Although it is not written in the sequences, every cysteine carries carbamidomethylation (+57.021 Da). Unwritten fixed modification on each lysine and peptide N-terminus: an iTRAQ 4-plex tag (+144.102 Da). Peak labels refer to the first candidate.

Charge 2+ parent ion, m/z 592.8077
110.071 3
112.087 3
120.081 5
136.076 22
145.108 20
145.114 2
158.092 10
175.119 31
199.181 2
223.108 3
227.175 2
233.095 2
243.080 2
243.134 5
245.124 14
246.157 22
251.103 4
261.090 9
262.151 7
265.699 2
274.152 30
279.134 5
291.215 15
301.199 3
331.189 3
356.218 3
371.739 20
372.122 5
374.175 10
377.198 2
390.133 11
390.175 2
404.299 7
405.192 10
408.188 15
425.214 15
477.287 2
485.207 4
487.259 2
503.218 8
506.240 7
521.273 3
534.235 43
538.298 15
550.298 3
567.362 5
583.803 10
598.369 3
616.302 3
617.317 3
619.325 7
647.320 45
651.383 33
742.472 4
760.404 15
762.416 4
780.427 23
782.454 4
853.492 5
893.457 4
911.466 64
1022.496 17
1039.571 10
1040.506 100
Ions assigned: 112.087: immonium R-NH3, 136.076: immonium Y, 145.108: intact tag, 158.092: y1-NH3, 175.119: y1, 199.181: internal-LI-CO, 223.108: internal-YS-CO, 227.175: internal-LI, 233.095: internal-ME-CO, 243.080: internal-ME-H2O, 243.134: internal-EL, 245.124: y2-NH3, 246.157: a1, 251.103: internal-YS, 261.090: internal-ME, 262.151: y2, 274.152: b1, 356.218: internal-ELI, 374.175: internal-MEL, 377.198: a2, 405.192: b2, 408.188: y3-NH3, 425.214: y3, 487.259: internal-MELI, 506.240: a3, 521.273: y4-NH3, 534.235: b3, 538.298: y4, 583.803: precursor-H2O²⁺, 619.325: a4, 647.320: b4, 651.383: y5, 760.404: b5, 762.416: y6-H2O, 780.427: y6, 893.457: y7-H2O, 911.466: y7
Rank 1: EMELIYSR, probability 99%
Chemical formula: C49[13C]3H85N12[15N]O16S; Calculated monoisotopic mass: 1183.6029 Da; Mass error: -1.7 ppm; Share of listed intensity explained: 67%; Bond coverage: 7 of 7; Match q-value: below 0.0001; Species: Mus musculus; Observed mass: 1183.601 Da

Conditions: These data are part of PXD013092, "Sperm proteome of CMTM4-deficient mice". Sample organism: Mus musculus. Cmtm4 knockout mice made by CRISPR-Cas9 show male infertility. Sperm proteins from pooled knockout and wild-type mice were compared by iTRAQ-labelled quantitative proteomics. The peptides result from digestion with trypsin. Instrument = Q Exactive.